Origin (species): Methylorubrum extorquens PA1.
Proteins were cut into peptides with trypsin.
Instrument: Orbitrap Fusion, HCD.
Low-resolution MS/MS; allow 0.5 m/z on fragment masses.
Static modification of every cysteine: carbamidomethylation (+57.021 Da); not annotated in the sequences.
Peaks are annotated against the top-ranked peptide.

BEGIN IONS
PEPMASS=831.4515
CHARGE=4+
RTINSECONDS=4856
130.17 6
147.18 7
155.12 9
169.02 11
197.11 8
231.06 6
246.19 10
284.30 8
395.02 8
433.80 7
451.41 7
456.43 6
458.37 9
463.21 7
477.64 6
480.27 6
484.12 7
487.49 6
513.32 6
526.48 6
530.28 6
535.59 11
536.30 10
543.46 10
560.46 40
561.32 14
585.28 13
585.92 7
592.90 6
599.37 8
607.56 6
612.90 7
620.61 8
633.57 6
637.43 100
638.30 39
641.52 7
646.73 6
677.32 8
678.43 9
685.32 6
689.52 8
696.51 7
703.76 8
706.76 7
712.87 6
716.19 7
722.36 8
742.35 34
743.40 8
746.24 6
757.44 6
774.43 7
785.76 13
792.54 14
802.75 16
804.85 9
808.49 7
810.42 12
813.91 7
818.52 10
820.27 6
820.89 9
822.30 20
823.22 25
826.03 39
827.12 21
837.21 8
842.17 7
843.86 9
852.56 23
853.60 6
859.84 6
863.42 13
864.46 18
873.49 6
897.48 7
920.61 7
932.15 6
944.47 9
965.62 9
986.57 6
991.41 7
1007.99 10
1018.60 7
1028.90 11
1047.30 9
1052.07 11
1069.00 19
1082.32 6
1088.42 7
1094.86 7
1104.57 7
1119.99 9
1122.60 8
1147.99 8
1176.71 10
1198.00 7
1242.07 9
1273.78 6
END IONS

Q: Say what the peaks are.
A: y12++ (637.43), y10++ (560.46), b7 (742.35), y7 (852.56), y16++ or y25-H2O+++ (822.30), y21++ (1069.00), a2 (169.02), y11 (1176.71), y2 (246.19), y8 (965.62), y4 (458.37), y25++ (1242.07), b7 13C (743.40), y6 (689.52), b2 (197.11), y1 (147.18), y12 (1273.78), y7 13C (853.60)

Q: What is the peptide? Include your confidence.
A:
1. VPPYSVVVSGTTPGKPLPDGTPGPGLYCAVIVK, probability 0.99

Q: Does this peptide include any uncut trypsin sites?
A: Zero missed sites.

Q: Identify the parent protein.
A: 2,3,4,5-tetrahydropyridine-2,6-dicarboxylate N-succinyltransferase (dapD, A9W317), residues 230 to 262.

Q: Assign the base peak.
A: m/z 637.43 = y12++; the last 12 residues (PGPGLYCAVIVK), charge 2+.